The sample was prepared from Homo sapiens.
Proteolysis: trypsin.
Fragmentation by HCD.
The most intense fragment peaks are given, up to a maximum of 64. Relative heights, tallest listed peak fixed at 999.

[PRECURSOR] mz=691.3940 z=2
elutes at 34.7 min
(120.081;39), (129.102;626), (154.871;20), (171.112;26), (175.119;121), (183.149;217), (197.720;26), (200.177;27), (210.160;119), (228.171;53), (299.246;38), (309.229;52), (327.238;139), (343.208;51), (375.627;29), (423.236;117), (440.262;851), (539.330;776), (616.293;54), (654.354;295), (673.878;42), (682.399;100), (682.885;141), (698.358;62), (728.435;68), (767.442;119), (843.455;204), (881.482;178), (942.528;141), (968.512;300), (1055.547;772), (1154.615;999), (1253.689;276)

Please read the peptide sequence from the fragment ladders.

For the precursor at m/z 691.3940 in charge state 2+, the neutral mass is 1380.773 Da.

Here is the y series, read from the C-terminus and starting from water plus a proton (19.018):
y1 175.119: +156.101 = R
y3 343.208: +168.089 = maybe A + P; order not shown
y4 440.262: +97.054 = P
y5 539.330: +99.068 = V
y6 654.354: +115.024 = D
y7 767.442: +113.088 = L/I
y8 881.482: +114.040 = N
y9 968.512: +87.030 = S
y10 1055.547: +87.035 = S
y11 1154.615: +99.068 = V
y12 1253.689: +99.074 = V
Gap from the last y ion to MH+: 128.09 = K

The b series goes from the N-terminus, and its starting value is a proton (1.007):
b2 228.171: +227.164 = maybe K + V; order not shown
b3 327.238: +99.067 = V
b? 728.435: +401.197 = unidentified residues
b? 843.455: +115.020 = D
b? 942.528: +99.073 = V

Sequence with mass gaps: KVVSSNLDVP(168.089 Da)R. L = Leu or Ile.

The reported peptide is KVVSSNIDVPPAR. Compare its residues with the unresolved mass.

PA weighs 168.090, for the gap of 168.089.
The peptide's calculated mass is 1380.773 Da.

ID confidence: 99%
Ions assigned: {"y1": 175.119, "y3": 343.208, "y4": 440.262, "y5": 539.330, "y6": 654.354, "y7": 767.442, "y8": 881.482, "y9": 968.512, "y10": 1055.547, "y11": 1154.615, "y12": 1253.689, "b2": 228.171, "b3": 327.238, "b7": 728.435, "b8": 843.455, "b9": 942.528, "y4-NH3": 423.236, "b2-H2O": 210.160, "b3-H2O": 309.229, "a2": 200.177, "a3": 299.246, "precursor-NH3++": 682.885}